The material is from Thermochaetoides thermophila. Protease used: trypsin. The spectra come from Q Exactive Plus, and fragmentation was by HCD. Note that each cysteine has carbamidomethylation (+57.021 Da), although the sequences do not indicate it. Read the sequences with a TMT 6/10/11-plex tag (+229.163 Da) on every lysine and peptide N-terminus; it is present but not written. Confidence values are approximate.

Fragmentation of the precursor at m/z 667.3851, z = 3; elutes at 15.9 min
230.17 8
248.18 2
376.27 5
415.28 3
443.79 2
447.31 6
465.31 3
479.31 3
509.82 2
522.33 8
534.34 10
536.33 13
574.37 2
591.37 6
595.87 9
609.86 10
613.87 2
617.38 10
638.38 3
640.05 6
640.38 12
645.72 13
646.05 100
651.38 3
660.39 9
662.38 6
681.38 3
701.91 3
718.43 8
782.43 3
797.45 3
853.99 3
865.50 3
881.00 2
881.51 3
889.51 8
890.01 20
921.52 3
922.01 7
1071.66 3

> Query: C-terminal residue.
Residue: lysine (K).

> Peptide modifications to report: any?
Yes (oxidation on M9).

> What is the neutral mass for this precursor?
The value is 1999.133 Da, the product of (m/z − 1.00728) and 3.

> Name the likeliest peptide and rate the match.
{"IKEGANFTM(+15.99)SAK": "99%"}

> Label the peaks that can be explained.
precursor-CH4SO+++	646.05
b6++	536.33
b7++	609.86
y4-CH4SO	617.38
y3	534.34
b8++	660.39
y5-CH4SO	718.43
tag ion	230.17
y2	447.31
y1	376.27
b5++	479.31
b3++	415.28
y4	681.38
b8-H2O++	651.38
b6	1071.66
y5	782.43
y6-CH4SO	865.50
b4++	443.79

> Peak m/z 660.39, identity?
m/z 660.39, ion b8++, the first 8 residues (IKEGANFT), charge 2+.

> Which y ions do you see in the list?
y1, y2, y3, y4 and y5.

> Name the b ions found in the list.
b3, b4, b5, b6, b7 and b8.

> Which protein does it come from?
Rho GDP-dissociation inhibitor-like protein (CTHT_0036910, G0S7N0, Chaetomium thermophilum), residues 122 to 133.